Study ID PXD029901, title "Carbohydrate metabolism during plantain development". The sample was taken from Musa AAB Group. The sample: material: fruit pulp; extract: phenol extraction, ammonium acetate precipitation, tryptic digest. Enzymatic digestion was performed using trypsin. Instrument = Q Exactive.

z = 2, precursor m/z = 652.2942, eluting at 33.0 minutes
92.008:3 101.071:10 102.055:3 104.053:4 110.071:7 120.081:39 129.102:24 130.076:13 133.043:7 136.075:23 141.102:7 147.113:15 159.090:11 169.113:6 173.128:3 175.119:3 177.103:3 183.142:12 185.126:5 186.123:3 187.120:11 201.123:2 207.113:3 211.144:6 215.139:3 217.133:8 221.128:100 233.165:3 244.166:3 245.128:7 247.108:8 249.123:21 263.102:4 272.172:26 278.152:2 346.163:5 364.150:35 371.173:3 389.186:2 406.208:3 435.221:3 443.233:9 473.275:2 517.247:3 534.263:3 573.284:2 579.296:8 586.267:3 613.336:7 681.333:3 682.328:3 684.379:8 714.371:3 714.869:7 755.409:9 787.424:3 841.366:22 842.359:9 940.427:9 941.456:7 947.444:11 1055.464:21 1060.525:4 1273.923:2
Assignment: TFDVC(cam)FQQMK
ID confidence: very high
Modifications: carbamidomethylation on C5 | Precursor error: +0.1 ppm | Explained intensity: 53% | Bond coverage: 8 of 9 | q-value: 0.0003 | Observed mass: 1302.574 Da
Fragment ions:
92.008:3 [none] 101.071:10 [imm(Q)] 102.055:3 [none] 104.053:4 [imm(M)] 110.071:7 [none] 120.081:39 [imm(F)] 129.102:24 [y(1)-H2O+] 130.076:13 [none] 133.043:7 [imm(C(cam))] 136.075:23 [none] 141.102:7 [none] 147.113:15 [y(1)+] 159.090:11 [none] 169.113:6 [none] 173.128:3 [none] 175.119:3 [none] 177.103:3 [none] 183.142:12 [none] 185.126:5 [none] 186.123:3 [none] 187.120:11 [none] 201.123:2 [none] 207.113:3 [none] 211.144:6 [none] 215.139:3 [none] 217.133:8 [none] 221.128:100 [a(2)+] 233.165:3 [none] 244.166:3 [none] 245.128:7 [none] 247.108:8 [none] 249.123:21 [b(2)+] 263.102:4 [int FD] 272.172:26 [none] 278.152:2 [y(2)+] 346.163:5 [none] 364.150:35 [b(3)+] 371.173:3 [none] 389.186:2 [y(3)-NH3+] 406.208:3 [y(3)+] 435.221:3 [none] 443.233:9 [none] 473.275:2 [none] 517.247:3 [y(4)-NH3+] 534.263:3 [y(4)+] 573.284:2 [none] 579.296:8 [none] 586.267:3 [none] 613.336:7 [none] 681.333:3 [y(5)+] 682.328:3 [none] 684.379:8 [none] 714.371:3 [none] 714.869:7 [none] 755.409:9 [none] 787.424:3 [none] 841.366:22 [y(6)+] 842.359:9 [none] 940.427:9 [y(7)+] 941.456:7 [none] 947.444:11 [none] 1055.464:21 [y(8)+] 1060.525:4 [none] 1273.923:2 [none]